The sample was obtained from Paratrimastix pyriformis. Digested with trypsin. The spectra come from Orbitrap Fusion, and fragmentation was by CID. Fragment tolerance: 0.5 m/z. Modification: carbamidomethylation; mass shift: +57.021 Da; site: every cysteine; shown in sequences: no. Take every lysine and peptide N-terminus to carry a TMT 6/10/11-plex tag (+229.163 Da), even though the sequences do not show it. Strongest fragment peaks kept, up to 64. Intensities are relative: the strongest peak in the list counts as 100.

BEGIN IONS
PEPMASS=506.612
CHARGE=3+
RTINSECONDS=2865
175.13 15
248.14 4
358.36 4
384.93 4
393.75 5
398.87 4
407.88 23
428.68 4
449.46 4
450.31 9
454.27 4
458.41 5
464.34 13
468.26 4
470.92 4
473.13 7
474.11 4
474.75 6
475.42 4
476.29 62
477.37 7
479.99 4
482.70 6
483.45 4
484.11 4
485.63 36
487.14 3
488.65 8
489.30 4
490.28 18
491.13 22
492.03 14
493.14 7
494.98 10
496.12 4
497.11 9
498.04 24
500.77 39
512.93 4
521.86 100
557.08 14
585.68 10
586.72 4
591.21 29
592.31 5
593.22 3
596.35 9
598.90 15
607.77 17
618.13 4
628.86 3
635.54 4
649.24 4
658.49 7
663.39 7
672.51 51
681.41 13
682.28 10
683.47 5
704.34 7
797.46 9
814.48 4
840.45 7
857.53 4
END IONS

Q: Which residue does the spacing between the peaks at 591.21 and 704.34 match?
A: A gap of 113.13 fits leucine or isoleucine (L/I), residue mass 113.08.

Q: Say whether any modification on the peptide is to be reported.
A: No, nothing to report.

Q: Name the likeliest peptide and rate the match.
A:
1. RGGLSNLDATER - secure, 99%

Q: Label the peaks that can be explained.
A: {"y1": 175.13, "a1": 358.36, "b6++": 407.88, "b7++": 464.34, "y4": 476.29, "y4 M+1": 477.37, "precursor-H2O+++": 500.77, "b8++": 521.86, "y5": 591.21, "y5 M+1": 592.31, "b4-NH3": 596.35, "b10-H2O++": 598.90, "b10++": 607.77, "b11++": 672.51, "y6": 704.34, "b6": 814.48}

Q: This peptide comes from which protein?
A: tRNA(His) guanylyltransferase (PAPYR_9458, A0ABQ8UFG1), residues 176 to 187.